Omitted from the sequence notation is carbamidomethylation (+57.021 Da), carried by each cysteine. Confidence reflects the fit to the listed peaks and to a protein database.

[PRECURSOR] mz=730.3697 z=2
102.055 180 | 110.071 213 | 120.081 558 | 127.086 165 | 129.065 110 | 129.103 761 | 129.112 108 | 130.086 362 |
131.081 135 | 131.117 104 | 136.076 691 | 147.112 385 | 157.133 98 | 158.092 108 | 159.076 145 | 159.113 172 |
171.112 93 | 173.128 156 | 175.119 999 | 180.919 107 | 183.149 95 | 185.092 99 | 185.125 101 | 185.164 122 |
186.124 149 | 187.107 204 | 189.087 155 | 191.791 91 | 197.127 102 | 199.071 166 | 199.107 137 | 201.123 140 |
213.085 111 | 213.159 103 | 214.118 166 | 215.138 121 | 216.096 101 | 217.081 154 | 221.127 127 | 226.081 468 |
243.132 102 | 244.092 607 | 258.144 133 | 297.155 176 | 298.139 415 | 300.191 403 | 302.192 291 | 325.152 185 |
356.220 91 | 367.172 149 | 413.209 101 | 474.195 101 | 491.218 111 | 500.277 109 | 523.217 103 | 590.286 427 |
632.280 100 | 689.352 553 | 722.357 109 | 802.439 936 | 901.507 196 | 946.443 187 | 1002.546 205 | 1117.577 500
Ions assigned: y1+ (175.119) | y4+ (491.218) | y5+ (590.286) | y6+ (689.352) | y7+ (802.439) | y8+ (901.507) | y9+ (1002.546) | y10+ (1117.577) | b2+ (244.092) | y1-NH3+ (158.092) | y4-NH3+ (474.195) | b2-H2O+ (226.081) | b3-H2O+ (325.152) | a1+ (102.055) | a2+ (216.096) | immonium R (129.112)
Peptide: ENVDTVIVVSNDR
Chance of being right: 99%
PTMs: none
Elemental formula: C60H102N18O24
Precursor mass error: -4.5 ppm
Bond coverage: 9 of 12
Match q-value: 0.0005
Observed mass: 1458.725 Da

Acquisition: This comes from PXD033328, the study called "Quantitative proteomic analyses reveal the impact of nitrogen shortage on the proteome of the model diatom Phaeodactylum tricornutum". Organism of origin: Phaeodactylum tricornutum. Experimental condition: strain: Pt1 CCMP2561; material: cells; time: 7 days. The protein sample was treated with trypsin for digestion. MS2 spectra: HCD, acquired on Q Exactive HF.